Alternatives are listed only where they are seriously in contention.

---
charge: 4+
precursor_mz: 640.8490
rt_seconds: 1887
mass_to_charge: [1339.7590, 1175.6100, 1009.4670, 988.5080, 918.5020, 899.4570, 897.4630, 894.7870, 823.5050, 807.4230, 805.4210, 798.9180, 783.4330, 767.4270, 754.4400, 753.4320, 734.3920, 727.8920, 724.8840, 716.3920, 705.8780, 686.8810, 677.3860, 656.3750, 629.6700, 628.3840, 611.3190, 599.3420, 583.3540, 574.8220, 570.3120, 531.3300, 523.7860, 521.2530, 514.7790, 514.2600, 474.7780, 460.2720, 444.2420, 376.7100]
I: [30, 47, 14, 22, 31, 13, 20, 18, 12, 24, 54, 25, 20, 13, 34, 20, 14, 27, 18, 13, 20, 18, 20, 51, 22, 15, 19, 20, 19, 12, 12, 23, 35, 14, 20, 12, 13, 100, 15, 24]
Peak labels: 444.24 = y4 | 807.42 = y15^2 | 656.38 = b7 | 753.43 = b8 | 899.46 = y8-NH3 | 798.92 = y15-NH3^2 | 628.38 = a7
Interpretation: PVPPPPAPPPPPTFALANTEKPTLN (prob. 60%)
Precursor neutral mass: 2559.367 Da

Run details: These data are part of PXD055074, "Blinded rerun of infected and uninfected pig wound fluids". The sample material stems from Sus scrofa domesticus. Protein cleavage by trypsin. The mass spectrometer was timsTOF HT.